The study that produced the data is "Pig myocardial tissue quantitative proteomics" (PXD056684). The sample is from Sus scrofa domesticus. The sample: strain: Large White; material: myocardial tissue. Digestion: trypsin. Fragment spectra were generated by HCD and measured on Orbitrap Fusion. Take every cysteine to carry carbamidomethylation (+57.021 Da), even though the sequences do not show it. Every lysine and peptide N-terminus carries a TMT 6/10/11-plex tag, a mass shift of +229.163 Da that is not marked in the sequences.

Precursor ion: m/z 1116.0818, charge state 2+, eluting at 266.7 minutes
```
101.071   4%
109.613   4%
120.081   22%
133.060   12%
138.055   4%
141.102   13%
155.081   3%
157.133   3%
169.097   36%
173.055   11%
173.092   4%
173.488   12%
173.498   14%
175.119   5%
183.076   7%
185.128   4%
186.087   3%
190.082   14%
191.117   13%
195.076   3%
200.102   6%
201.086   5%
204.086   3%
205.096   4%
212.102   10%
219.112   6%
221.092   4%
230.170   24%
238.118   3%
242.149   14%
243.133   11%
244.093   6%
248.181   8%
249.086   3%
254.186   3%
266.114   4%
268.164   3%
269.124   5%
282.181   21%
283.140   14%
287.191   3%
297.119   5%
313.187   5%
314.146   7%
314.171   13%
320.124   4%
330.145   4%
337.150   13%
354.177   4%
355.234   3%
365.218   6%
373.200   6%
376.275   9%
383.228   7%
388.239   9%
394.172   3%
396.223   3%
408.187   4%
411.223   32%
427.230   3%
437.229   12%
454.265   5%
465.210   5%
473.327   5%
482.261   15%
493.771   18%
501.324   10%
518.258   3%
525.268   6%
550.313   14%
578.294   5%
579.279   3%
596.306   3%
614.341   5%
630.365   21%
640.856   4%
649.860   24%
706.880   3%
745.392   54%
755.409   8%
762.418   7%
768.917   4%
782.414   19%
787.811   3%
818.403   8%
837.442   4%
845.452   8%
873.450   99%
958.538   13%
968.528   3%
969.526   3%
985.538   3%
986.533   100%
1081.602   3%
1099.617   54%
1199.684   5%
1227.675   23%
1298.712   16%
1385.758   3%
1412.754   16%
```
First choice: GTLEDQIISANPLLEAFGN
Conf.: 90%
Runners-up: none
Precursor mass error: -8.7 ppm | Cleavages seen: 12 of 18 | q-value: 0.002 | Measured neutral mass: 2230.149 Da | Specificity: one end was not made by the enzyme
Peak annotations: 986.533 (b7) | 873.450 (b6) | 745.392 (b5) | 1099.617 (b8) | 230.170 (intact tag) | 120.081 (imm. F) | 630.365 (b4) | 190.082 (y2) | 242.149 (internal QI) | 283.140 (internal ANP) | 958.538 (a7) | 314.171 (internal LEA) | 337.150 (y3) | 191.117 (internal AF-CO) | 133.060 (y1) | 173.055 (y2-NH3) | 243.133 (internal LE) | 501.324 (b3) | 212.102 (internal NP) | 388.239 (b2) | 845.452 (a6) | 183.076 (internal EA-H2O) | 244.093 (internal DQ) | 219.112 (internal AF) | 473.327 (a3) | 201.086 (internal EA) | 408.187 (y4) | 205.096 (internal FG) | 320.124 (y3-NH3) | 173.092 (internal EA-CO) | 101.071 (imm. Q) | 969.526 (b7-H2O 13C) | 1081.602 (b8-H2O) | 186.087 (internal AN) | 355.234 (internal QII) | 968.528 (b7-H2O) | 396.223 (internal ANPL) | 287.191 (b1)